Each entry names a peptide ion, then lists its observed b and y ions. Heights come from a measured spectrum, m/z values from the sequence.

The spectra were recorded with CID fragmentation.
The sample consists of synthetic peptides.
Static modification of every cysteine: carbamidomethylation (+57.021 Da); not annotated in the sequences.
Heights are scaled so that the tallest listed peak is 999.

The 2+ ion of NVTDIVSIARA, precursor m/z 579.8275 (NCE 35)
214.1186 (120) "b2"
246.1561 (80) "y2"
315.1663 (20) "b3"
317.1932 (140) "y3"
430.1932 (110) "b4"
473.2718 (20) "y9^2"
517.3093 (240) "y5"
522.8060 (20) "y10^2"
535.3036 (999) "b10^2"
543.2773 (140) "b5"
616.3777 (210) "y6"
642.3457 (150) "b6"
729.3777 (90) "b7"
842.4618 (50) "b8"
844.4887 (80) "y8"
913.4989 (60) "b9"
945.5364 (350) "y9"

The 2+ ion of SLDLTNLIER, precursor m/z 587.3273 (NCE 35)
175.1190 (50) "y1"
201.1234 (180) "b2"
304.1616 (290) "y2"
316.1503 (380) "b3"
322.6899 (30) "y5^2"
373.2138 (10) "y6^2"
417.2456 (410) "y3"
429.2344 (200) "b4"
487.2693 (100) "y8^2"
530.2820 (340) "b5"
543.8113 (70) "y9^2"
644.3250 (589) "b6"
745.4203 (939) "y6"
757.4091 (170) "b7"
858.5043 (290) "y7"
870.4931 (150) "b8"
973.5313 (999) "y8"
999.5357 (130) "b9"

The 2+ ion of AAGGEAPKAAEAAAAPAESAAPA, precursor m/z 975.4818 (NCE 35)
457.2041 (20) "b6"
667.8386 (10) "b16^2"
713.3464 (400) "y8"
747.3834 (20) "y17^2"
753.3890 (20) "b9"
767.8784 (20) "b18^2"
782.9019 (70) "y18^2"
784.3835 (180) "y9"
811.3945 (140) "b19^2"
824.4261 (50) "b10"
846.9130 (350) "b20^2"
855.4207 (60) "y10"
882.4316 (999) "b21^2"
926.4578 (40) "y11"
930.9579 (40) "b22^2"
953.4687 (70) "b11"
997.4949 (20) "y12"
1024.5059 (80) "b12"
1095.5430 (130) "b13"
1126.5375 (30) "y13"
1166.5801 (260) "b14"
1197.5746 (10) "y14"
1237.6172 (599) "b15"
1405.7070 (20) "b17"
1493.7594 (20) "y17"
1534.7496 (20) "b18"
1692.8187 (30) "b20"
1693.8391 (30) "y19"
1763.8558 (100) "b21"

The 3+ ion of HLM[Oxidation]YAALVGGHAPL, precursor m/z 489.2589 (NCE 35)
199.5965 (30) "b3^2"
229.1547 (110) "y2"
247.6397 (50) "y5^2"
276.1505 (20) "y6^2"
300.1918 (50) "y3"
316.6467 (70) "b5^2"
325.6847 (260) "y7^2"
352.1653 (100) "b6^2"
382.2267 (130) "y8^2"
398.1856 (20) "b3"
408.7073 (559) "b7^2"
417.7452 (40) "y9^2"
437.2507 (170) "y4"
453.2638 (100) "y10^2"
458.2415 (999) "b8^2"
494.2722 (30) "y5"
534.7955 (20) "y11^2"
551.2936 (929) "y6"
561.2490 (30) "b4"
583.7924 (90) "b11^2"
608.3132 (20) "y12^2"
619.3110 (609) "b12^2"
632.2861 (50) "b5"
650.3621 (260) "y7"
664.8552 (10) "y13^2"
667.8373 (140) "b13^2"
703.3232 (240) "b6"
763.4461 (30) "y8"
816.4073 (410) "b7"
834.4832 (30) "y9"

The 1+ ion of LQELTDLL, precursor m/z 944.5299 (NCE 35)
371.1925 (30) "b3"
484.2766 (80) "b4"
574.3447 (20) "y5"
585.3243 (80) "b5"
700.3512 (290) "b6"
703.3873 (70) "y6"
813.4352 (999) "b7"
831.4458 (10) "y7"

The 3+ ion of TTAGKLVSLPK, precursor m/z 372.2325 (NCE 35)
203.1026 (174) "b2"
328.7207 (43) "y6^2"
336.2080 (43) "b7^2"
357.2496 (22) "y3"
421.2789 (87) "y8^2"
444.2816 (152) "y4"
456.7975 (999) "y9^2"
507.3213 (152) "y10^2"

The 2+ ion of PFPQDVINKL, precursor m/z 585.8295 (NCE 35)
245.1284 (130) "b2"
342.1812 (30) "b3"
374.2398 (20) "y3"
463.7689 (280) "y8^2"
520.2822 (999) "b9^2"
537.3031 (20) "y9^2"
684.3351 (10) "b6"
797.4192 (20) "b7"
926.5306 (330) "y8"
1039.5571 (50) "b9"

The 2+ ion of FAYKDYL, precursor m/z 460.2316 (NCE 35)
132.1019 (20) "y1"
219.1128 (360) "b2"
295.1652 (80) "y2"
313.1526 (20) "b5^2"
351.1789 (20) "y5^2"
382.1761 (60) "b3"
386.6974 (110) "y6^2"
394.6843 (50) "b6^2"
410.1922 (20) "y3"
510.2711 (20) "b4"
538.2871 (70) "y4"
625.2980 (130) "b5"
701.3505 (999) "y5"
772.3876 (160) "y6"
788.3614 (230) "b6"

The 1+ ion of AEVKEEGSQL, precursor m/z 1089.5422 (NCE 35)
428.2504 (70) "b4"
533.2566 (20) "y5"
557.2930 (320) "b5"
662.2991 (100) "y6"
686.3356 (559) "b6"
743.3570 (180) "b7"
790.3941 (430) "y7"
830.3890 (350) "b8"
889.4625 (999) "y8"
958.4476 (879) "b9"
1018.5051 (20) "y9"

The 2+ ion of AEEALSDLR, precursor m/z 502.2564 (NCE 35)
175.1190 (40) "y1"
201.0870 (450) "b2"
288.2030 (260) "y2"
302.1767 (20) "y5^2"
330.1296 (220) "b3"
401.1667 (320) "b4"
402.2165 (170) "y7^2"
403.2299 (260) "y3"
466.7378 (40) "y8^2"
490.2620 (999) "y4"
514.2507 (350) "b5"
601.2828 (170) "b6"
603.3461 (519) "y5"
674.3832 (400) "y6"
716.3098 (130) "b7"
803.4258 (769) "y7"
829.3938 (60) "b8"

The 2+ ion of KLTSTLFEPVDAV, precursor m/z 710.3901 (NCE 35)
304.1503 (40) "y3"
343.2340 (20) "b3"
430.2660 (10) "b4"
500.2715 (699) "y5"
509.2844 (20) "b9^2"
531.3137 (50) "b5"
558.8186 (20) "b10^2"
616.3321 (220) "b11^2"
629.3141 (250) "y6"
644.3978 (180) "b6"
651.8506 (659) "b12^2"
776.3825 (100) "y7"
791.4662 (400) "b7"
889.4666 (50) "y8"
920.5088 (999) "b8"
990.5142 (20) "y9"
1077.5463 (20) "y10"
1116.6299 (230) "b10"
1178.5940 (20) "y11"
1231.6569 (100) "b11"
1302.6940 (20) "b12"